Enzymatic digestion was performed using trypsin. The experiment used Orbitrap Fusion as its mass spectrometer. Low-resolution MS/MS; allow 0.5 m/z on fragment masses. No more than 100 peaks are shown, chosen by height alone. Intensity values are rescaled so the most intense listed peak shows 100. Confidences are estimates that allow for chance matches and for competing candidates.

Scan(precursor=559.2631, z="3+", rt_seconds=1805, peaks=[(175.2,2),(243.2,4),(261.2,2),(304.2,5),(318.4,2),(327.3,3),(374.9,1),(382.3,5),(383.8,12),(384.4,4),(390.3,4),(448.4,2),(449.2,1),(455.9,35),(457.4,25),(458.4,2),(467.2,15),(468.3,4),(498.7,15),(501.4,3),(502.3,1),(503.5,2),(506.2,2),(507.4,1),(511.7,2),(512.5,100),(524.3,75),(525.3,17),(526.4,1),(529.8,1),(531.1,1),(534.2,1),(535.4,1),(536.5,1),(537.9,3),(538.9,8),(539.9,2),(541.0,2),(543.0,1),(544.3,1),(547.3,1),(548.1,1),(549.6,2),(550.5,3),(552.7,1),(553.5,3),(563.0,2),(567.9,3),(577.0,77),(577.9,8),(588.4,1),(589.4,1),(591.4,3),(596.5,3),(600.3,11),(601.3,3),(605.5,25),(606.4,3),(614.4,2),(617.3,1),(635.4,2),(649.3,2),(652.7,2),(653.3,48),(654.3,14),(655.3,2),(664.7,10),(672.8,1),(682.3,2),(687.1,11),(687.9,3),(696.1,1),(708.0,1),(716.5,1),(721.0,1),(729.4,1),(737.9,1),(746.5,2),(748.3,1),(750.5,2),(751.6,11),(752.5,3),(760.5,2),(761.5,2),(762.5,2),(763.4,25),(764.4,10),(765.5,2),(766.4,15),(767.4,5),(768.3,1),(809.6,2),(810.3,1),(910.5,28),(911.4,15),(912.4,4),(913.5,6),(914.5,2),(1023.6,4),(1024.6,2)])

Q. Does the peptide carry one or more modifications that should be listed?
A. No, there is none to report.

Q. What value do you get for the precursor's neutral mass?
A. 1674.767 Da, where the mass equals 3 times (m/z − 1.00728).

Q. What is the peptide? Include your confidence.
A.
1. HFSEVYFLEGYER - 99%

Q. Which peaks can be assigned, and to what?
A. 175.2: y1+, 304.2: y2+, 467.2: y3+, 524.3: y4+, 653.3: y5+, 327.3: y5++, 766.4: y6+, 383.8: y6++, 913.5: y7+, 457.4: y7++, 538.9: y8++, 501.4: b4+, 600.3: b5+, 763.4: b6+, 382.3: b6++, 910.5: b7+, 455.9: b7++, 1023.6: b8+, 512.5: b8++, 577.0: b9++, 605.5: b10++, 687.1: b11++, 751.6: b12++, 506.2: y4-H2O+, 635.4: y5-H2O+, 468.3: y3+ iso1, 502.3: b4+ iso1, 525.3: y4+ iso1, 601.3: b5+ iso1, 654.3: y5+ iso1, 764.4: b6+ iso1, 767.4: y6+ iso1, 911.4: b7+ iso1, 914.5: y7+ iso1, 1024.6: b8+ iso1